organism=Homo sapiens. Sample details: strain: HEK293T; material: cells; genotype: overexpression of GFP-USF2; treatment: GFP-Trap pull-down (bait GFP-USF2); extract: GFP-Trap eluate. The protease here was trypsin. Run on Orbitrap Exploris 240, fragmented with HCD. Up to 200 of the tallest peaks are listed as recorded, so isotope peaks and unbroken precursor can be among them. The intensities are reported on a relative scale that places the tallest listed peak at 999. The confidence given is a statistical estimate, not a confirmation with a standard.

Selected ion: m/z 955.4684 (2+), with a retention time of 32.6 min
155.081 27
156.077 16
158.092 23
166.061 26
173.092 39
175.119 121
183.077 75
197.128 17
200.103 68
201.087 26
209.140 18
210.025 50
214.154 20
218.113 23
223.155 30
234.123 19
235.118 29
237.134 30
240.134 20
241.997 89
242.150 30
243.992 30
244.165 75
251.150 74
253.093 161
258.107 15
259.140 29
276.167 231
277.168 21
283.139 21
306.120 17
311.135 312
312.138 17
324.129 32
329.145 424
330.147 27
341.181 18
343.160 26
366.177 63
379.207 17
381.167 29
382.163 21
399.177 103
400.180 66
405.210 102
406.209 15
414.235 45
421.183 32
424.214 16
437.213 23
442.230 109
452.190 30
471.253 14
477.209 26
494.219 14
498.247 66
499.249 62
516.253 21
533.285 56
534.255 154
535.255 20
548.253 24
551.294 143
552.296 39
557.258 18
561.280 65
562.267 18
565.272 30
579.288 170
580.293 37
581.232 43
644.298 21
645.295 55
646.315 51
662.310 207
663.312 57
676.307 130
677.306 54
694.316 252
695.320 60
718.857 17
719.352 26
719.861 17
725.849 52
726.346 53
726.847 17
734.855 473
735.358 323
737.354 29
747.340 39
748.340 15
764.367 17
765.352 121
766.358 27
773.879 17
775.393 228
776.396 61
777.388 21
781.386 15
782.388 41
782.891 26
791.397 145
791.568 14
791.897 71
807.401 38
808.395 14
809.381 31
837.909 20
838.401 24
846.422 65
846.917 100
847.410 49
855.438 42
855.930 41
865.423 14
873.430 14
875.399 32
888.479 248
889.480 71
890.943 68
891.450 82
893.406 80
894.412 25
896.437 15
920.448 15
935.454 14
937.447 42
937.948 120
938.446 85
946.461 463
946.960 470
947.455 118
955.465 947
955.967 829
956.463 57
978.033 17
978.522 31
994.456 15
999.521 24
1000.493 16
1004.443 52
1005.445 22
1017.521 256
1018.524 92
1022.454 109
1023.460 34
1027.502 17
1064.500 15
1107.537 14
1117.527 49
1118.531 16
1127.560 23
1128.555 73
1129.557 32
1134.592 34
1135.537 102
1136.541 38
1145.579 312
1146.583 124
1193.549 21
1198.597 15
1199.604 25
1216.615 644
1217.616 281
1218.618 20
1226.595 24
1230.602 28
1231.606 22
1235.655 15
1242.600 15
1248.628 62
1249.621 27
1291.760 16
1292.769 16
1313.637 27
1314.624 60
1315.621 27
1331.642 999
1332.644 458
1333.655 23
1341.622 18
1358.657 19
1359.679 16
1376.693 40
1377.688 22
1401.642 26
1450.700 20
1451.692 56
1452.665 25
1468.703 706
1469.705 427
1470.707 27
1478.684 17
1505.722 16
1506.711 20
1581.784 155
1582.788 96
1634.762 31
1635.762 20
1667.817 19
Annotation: 175.12 y_1+ +R, 276.17 y_2+ +T, 405.21 y_3+ +E, 534.26 y_4+ +E, 662.31 y_5+ +Q, 775.39 y_6+ +L, 888.48 y_7+ +L, 1017.52 y_8+ +E, 1145.58 y_9+ +Q, 1216.62 y_10+ +A, 1331.64 y_11+ +D, 1468.70 y_12+ +H, 734.86 y_12++, 1581.78 y_13+ +L, 791.40 y_13++, 890.94 y_15++ +AQ, 201.09 b_2+ +EA, 329.15 b_3+ +Q, 442.23 b_4+ +L, 579.29 b_5+ +H, 694.32 b_6+ +D, 765.35 b_7+ +A, 893.41 b_8+ +Q, 1022.45 b_9+ +E, 1135.54 b_10+ +L, 1248.63 b_11+ +L, 1505.72 b_13+ +QE, 1634.76 b_14+ +E, 158.09 y_1-NH3+, 259.14 y_2-NH3+, 644.30 y_5-H2O+, 1000.49 y_8-NH3+, 1127.56 y_9-H2O+, 1128.56 y_9-NH3+, 1198.60 y_10-H2O+, 1313.64 y_11-H2O+, 1314.62 y_11-NH3+, 1450.70 y_12-H2O+, 725.85 y_12-H2O++, 726.35 y_12-NH3++, 782.39 y_13-H2O++, 846.42 y_14-H2O++, 846.92 y_14-NH3++, 183.08 b_2-H2O+, 311.14 b_3-H2O+, 424.21 b_4-H2O+, 561.28 b_5-H2O+, 562.27 b_5-NH3+, 676.31 b_6-H2O+, 747.34 b_7-H2O+, 875.40 b_8-H2O+, 1004.44 b_9-H2O+, 1117.53 b_10-H2O+, 1230.60 b_11-H2O+, 1358.66 b_12-H2O+, 173.09 a_2+, 414.24 a_4+, 551.29 a_5+, 737.35 a_7+, 994.46 a_9+, 1107.54 a_10+, 946.46 parent-H2O++, 955.47 parent++, 200.10 internal AQ, 214.15 internal QL-CO, 223.16 internal LH-CO, 242.15 internal QL, 251.15 internal LH, 253.09 internal HD, 258.11 internal QE, 324.13 internal HDA, 366.18 internal LHD, 379.21 internal QLH, 437.21 internal LHDA, 452.19 internal HDAQ, 277.17 y_2+ iso1, 312.14 b_3-H2O+ iso1, 330.15 b_3+ iso1, 406.21 y_3+ iso1, 535.26 y_4+ iso1, 552.30 a_5+ iso1, 580.29 b_5+ iso1, 663.31 y_5+ iso1, 677.31 b_6-H2O+ iso1, 695.32 b_6+ iso1, 726.85 y_12-NH3++ iso1, 735.36 y_12++ iso1, 748.34 b_7-H2O+ iso1, 766.36 b_7+ iso1, 776.40 y_6+ iso1, 782.89 y_13-H2O++ iso1, 791.90 y_13++ iso1, 889.48 y_7+ iso1, 891.45 y_15++ iso1, 894.41 b_8+ iso1, 946.96 parent-H2O++ iso1, 947.46 parent-H2O++ iso2, 955.97 parent++ iso1, 956.46 parent++ iso2, 1005.45 b_9-H2O+ iso1, 1018.52 y_8+ iso1, 1023.46 b_9+ iso1, 1118.53 b_10-H2O+ iso1, 1129.56 y_9-NH3+ iso1, 1136.54 b_10+ iso1, 1146.58 y_9+ iso1, 1217.62 y_10+ iso1, 1218.62 y_10+ iso2, 1231.61 b_11-H2O+ iso1, 1249.62 b_11+ iso1, 1315.62 y_11-NH3+ iso1, 1332.64 y_11+ iso1, 1333.66 y_11+ iso2, 1469.71 y_12+ iso1, 1470.71 y_12+ iso2, 1582.79 y_13+ iso1, 1635.76 b_14+ iso1
Proposed sequence: EAQLHDAQELLQEETR
Estimated probability: 0.99
Mods: none; Chemical formula: C79H128N24O31; Calculated monoisotopic mass: 1908.9177 Da; Intensity explained: 85%; Bonds covered: 15 of 15; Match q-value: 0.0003; Cleavage: one end was not made by the enzyme; Order taken from the database: none